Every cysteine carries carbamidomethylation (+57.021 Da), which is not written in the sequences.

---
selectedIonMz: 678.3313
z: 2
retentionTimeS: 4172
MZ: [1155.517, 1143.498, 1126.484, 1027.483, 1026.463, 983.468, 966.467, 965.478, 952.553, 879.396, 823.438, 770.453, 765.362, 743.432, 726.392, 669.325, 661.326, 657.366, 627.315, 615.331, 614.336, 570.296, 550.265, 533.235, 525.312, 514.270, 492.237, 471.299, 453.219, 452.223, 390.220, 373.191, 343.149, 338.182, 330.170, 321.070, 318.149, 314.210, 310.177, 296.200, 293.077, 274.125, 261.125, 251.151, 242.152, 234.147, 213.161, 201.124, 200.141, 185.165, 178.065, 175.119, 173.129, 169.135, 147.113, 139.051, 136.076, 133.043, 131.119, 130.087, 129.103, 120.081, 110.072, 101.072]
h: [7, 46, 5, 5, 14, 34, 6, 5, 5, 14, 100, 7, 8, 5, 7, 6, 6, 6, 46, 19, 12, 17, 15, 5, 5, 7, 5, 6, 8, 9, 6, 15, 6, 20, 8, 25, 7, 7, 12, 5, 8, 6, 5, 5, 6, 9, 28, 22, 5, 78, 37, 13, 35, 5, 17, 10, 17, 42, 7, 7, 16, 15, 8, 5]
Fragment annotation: y1 +K 147.113, y2 +Y 310.177, y4 +PY 570.296, y5 +G 627.315, y7 +PV 823.438, y8 +C 983.468, y8++ 492.237, y9 +C 1143.498, b2 +VI 213.161, b3 +C 373.191, y1-H2O 129.103, y1-NH3 130.087, a2 185.165, precursor-H2O++ 669.325, int. PY 261.125, int. CC-CO 293.077, int. GPY 318.149, int. CC 321.070, int. PVGPY 514.270, Imm-C(cam) 133.043, Imm-Y 136.076
Sequences that fit:
* VICCPVGPYYK	0.99
PTMs: only the fixed ones
Chemical formula: C62H94N14O16S2
Calculated monoisotopic mass: 1354.6414 Da
Mass error: +4.9 ppm
Bonds covered: 7 of 10
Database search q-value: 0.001
Specificity: one end was not made by the enzyme
Residues whose order the peaks leave open: V1-I2, P5-V6, P8-Y9

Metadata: Proteolysis was carried out with trypsin. Fragmentation mode: HCD.